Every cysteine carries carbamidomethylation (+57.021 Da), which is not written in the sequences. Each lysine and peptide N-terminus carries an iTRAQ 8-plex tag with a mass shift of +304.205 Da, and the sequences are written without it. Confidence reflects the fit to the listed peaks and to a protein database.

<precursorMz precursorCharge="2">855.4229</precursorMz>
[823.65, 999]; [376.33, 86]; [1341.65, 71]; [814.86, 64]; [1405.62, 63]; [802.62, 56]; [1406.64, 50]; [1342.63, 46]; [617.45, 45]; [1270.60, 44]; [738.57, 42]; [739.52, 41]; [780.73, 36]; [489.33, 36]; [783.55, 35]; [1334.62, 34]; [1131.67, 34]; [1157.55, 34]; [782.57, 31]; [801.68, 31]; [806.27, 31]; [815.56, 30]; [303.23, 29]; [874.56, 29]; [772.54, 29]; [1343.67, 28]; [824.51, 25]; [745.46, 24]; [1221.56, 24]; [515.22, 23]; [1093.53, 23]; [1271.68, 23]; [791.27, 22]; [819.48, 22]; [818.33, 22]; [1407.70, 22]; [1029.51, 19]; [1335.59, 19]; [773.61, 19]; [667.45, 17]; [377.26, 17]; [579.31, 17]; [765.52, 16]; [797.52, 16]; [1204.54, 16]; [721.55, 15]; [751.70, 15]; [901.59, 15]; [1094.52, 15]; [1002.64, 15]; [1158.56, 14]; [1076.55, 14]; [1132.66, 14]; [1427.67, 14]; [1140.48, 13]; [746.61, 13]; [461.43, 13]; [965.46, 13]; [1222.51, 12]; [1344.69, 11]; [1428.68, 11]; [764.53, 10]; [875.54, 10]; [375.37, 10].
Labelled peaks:
376.33 b1
617.45 b3
489.33 b2
1334.62 y10
1131.67 b7
303.23 y2
874.56 b5
745.46 b4
1221.56 y9
1093.53 y8
818.33 y6-H2O
1407.70 b9
1335.59 y10 M+1
377.26 b1 M+1
579.31 y4
1094.52 y8 M+1
1002.64 b6
1132.66 b7 M+1
746.61 b4 M+1
1222.51 y9 M+1
875.54 b5 M+1
Peptide candidates: {"ALQQEQEM(ox)EQR": "90%"}
Monoisotopic mass: 1708.8357 Da
Precursor error: -2.6 ppm
Share of listed intensity explained: 20%
Bond coverage: 8 of 10
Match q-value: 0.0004
Protein match: GATA zinc finger domain containing 2A (Gatad2a, A0ABK0LDI1)
Position in protein: 466-476
Observed mass: 1708.831 Da

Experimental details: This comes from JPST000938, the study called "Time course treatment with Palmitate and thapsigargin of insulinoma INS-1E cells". Sample source (organism): Rattus rattus. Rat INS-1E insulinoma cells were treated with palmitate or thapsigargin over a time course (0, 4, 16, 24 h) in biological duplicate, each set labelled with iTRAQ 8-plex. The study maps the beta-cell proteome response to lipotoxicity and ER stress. Sample details: material: INS-1E insulinoma cells; strain: INS-1E. Proteolysis was carried out with trypsin. Mass spectrometer LTQ Orbitrap Velos, fragmentation CID. Expect fragment mass errors of up to 0.5 m/z.